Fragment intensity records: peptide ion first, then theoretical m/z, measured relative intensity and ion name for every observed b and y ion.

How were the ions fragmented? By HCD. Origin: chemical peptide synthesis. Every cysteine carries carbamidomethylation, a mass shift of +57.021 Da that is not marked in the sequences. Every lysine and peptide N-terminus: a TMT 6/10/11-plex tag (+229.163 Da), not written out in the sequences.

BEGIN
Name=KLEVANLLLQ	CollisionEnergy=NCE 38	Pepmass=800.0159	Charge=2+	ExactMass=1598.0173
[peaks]
147.076 | 11.0 <y1+>
260.160 | 8.0 <y2+>
486.329 | 1.0 <y4+>
500.334 | 14.0 <b5++>
557.355 | 100.0 <b6++>
587.428 | 2.0 <b1+>
613.897 | 59.0 <b7++>
670.439 | 12.0 <b8++>
829.555 | 2.0 <b3+>
928.623 | 2.0 <b4+>
999.660 | 2.0 <b5+>
1113.703 | 6.0 <b6+>
1226.787 | 3.0 <b7+>
1339.871 | 1.0 <b8+>
END

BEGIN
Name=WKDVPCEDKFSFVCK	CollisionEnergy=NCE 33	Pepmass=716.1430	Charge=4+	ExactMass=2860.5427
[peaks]
376.276 | 7.0 <y1+>
387.257 | 2.0 <b2++>
416.250 | 2.0 <b1+>
444.771 | 100.0 <b3++>
494.305 | 35.0 <b4++>
536.306 | 16.0 <y2+>
616.009 | 7.0 <b9+++>
622.847 | 1.0 <b6++>
625.656 | 2.0 <y11+++>
635.375 | 9.0 <y3+>
665.032 | 5.0 <b10+++>
687.404 | 27.0 <y7++>
694.043 | 9.0 <b11+++>
743.066 | 11.0 <b12+++>
744.881 | 21.0 <b8++>
776.089 | 5.0 <b13+++>
782.443 | 6.0 <y4+>
809.439 | 4.0 <y9++>
816.107 | 4.0 <y14+++>
869.475 | 10.0 <y5+>
888.534 | 9.0 <b3+>
889.455 | 5.0 <y10++>
937.981 | 45.0 <y11++>
987.515 | 26.0 <y12++>
1016.544 | 4.0 <y6+>
1045.029 | 3.0 <y13++>
1114.095 | 1.0 <b12++>
1163.629 | 1.0 <b13++>
END

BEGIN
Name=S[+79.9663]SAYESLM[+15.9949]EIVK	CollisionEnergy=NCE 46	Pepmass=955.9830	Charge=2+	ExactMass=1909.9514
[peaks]
376.276 | 100.0 <y1+>
397.169 | 21.0 <b1+>
475.344 | 34.0 <y2+>
484.201 | 6.0 <b2+>
555.238 | 10.0 <b3+>
588.428 | 12.0 <y3+>
717.471 | 7.0 <y4+>
718.301 | 6.0 <b4+>
END

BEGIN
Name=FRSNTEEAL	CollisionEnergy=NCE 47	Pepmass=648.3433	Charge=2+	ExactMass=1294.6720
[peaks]
132.102 | 100.0 <y1+>
203.139 | 39.0 <y2+>
367.711 | 15.0 <b4++>
377.239 | 45.0 <b1+>
418.235 | 24.0 <b5++>
482.756 | 70.0 <b6++>
547.277 | 32.0 <b7++>
620.372 | 21.0 <b3+>
835.462 | 11.0 <b5+>
964.505 | 24.0 <b6+>
1093.548 | 11.0 <b7+>
END

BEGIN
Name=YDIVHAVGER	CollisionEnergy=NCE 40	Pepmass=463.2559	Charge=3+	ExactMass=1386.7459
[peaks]
175.119 | 21.0 <y1+>
304.162 | 1.0 <y2+>
334.677 | 18.0 <y6++>
361.183 | 11.0 <y3+>
393.234 | 6.0 <b1+>
429.240 | 8.0 <b5++>
460.251 | 28.0 <y4+>
464.758 | 2.0 <b6++>
508.260 | 100.0 <b2+>
531.289 | 54.0 <y5+>
621.345 | 52.0 <b3+>
668.347 | 19.0 <y6+>
720.413 | 31.0 <b4+>
767.416 | 3.0 <y7+>
END

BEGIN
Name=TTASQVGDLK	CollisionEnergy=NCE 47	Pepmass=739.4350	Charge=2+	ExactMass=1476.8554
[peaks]
331.218 | 97.0 <b1+>
376.276 | 83.0 <y1+>
432.266 | 91.0 <b2+>
489.360 | 100.0 <y2+>
503.303 | 67.0 <b3+>
590.335 | 67.0 <b4+>
604.387 | 8.0 <y3+>
661.408 | 25.0 <y4+>
718.393 | 48.0 <b5+>
760.477 | 14.0 <y5+>
817.462 | 9.0 <b6+>
989.510 | 17.0 <b8+>
END

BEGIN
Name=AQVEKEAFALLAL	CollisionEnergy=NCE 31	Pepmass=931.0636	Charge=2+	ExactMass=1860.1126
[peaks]
203.139 | 3.0 <y2+>
301.207 | 6.0 <b1+>
316.223 | 1.0 <y3+>
429.266 | 5.0 <b2+>
500.344 | 1.0 <y5+>
528.334 | 3.0 <b3+>
572.342 | 9.0 <b6++>
607.861 | 13.0 <b7++>
657.377 | 4.0 <b4+>
667.400 | 6.0 <y10++>
681.395 | 31.0 <b8++>
716.914 | 81.0 <b9++>
773.456 | 100.0 <b10++>
829.998 | 57.0 <b11++>
865.516 | 27.0 <b12++>
1214.714 | 1.0 <b7+>
1361.783 | 1.0 <b8+>
1432.820 | 1.0 <b9+>
END